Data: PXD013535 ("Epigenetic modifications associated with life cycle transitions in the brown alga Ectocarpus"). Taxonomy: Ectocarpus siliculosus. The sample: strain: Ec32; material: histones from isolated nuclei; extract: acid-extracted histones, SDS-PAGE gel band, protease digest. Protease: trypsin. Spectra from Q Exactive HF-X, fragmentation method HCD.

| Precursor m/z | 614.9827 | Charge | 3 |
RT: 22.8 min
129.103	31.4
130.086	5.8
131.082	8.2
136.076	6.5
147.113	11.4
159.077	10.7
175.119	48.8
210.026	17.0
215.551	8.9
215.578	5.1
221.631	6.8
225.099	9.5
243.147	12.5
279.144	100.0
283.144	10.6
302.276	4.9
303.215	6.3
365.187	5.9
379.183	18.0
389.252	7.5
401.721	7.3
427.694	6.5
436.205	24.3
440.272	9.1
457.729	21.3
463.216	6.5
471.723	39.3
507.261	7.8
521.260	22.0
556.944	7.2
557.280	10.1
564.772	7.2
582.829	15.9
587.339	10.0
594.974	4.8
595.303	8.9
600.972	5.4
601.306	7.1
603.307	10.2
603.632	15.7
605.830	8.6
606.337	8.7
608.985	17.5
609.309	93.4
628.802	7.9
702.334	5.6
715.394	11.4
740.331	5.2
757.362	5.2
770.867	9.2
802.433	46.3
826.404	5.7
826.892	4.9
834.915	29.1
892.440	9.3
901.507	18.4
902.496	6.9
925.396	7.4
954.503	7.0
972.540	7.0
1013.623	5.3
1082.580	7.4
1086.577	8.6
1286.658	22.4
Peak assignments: 175.119 is y1, 221.631 is b3++, 279.144 is b4++, 303.215 is y2, 379.183 is b6++, 401.721 is y6++, 427.694 is b7-NH3++, 436.205 is b7++, 440.272 is y3, 463.216 is b8-NH3++, 471.723 is b8++, 521.260 is b9++, 557.280 is b4, 564.772 is b10++, 587.339 is y4, 608.985 is prec-H2O+++, 609.309 is prec-NH3+++, 628.802 is b11++, 702.334 is b12++, 715.394 is y5, 740.331 is b6-NH3, 757.362 is b6, 770.867 is b13++, 802.433 is y6, 826.404 is b14-NH3++, 834.915 is b14++, 901.507 is y7, 972.540 is y8, 1086.577 is y9, 1286.658 is y11
Top candidate: RREDAENAVSQFHKR, probability 0.99
Mods: none
Molecular formula: C76H123N29O25
Intensity explained: 65%
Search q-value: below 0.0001
Protein: RRM domain-containing protein (Esi_0370_0009, D8LLT1)
Organism: Ectocarpus siliculosus
Neutral mass: 1841.926 Da
Stretches of unproven order: R1-E3, A5-E6